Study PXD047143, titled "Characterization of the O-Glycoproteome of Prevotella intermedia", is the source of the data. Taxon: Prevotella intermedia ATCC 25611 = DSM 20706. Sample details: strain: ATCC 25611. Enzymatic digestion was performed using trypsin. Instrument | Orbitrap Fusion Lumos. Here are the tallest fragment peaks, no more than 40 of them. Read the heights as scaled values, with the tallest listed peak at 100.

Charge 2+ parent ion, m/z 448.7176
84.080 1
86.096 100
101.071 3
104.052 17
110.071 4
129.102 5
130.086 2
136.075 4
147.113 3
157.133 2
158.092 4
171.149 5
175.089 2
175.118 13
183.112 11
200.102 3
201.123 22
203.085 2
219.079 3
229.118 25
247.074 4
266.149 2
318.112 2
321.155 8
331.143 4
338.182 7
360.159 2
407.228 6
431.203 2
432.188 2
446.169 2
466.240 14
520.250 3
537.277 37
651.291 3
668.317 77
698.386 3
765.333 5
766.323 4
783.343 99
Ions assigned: 175.118 y1, 338.182 y2, 466.240 y3, 537.277 y4, 668.317 y5, 783.343 y6, 229.118 b2, 360.159 b3, 158.092 y1-17, 321.155 y2-17, 520.250 y4-17, 651.291 y5-17, 765.333 y6-18, 766.323 y6-17, 201.123 a2, 175.089 int(MA-28), 200.102 int(AQ), 203.085 int(MA), 219.079 int(DM-28), 247.074 int(DM), 318.112 int(DMA), 331.143 int(MAQ), 446.169 int(DMAQ), 86.096 immonium L/I, 101.071 immonium Q, 104.052 immonium M, 136.075 immonium Y
Proposed sequence: IDMAQYR
Posterior probability: 99%
Modified residues: none | Chemical formula: C38H61N11O12S | Precursor error: -1.7 ppm | Protein match: ATP synthase subunit alpha (atpA, A0A0H5B643) | Organism: Prevotella intermedia | Observed mass: 895.421 Da | Residues whose order the peaks leave open: none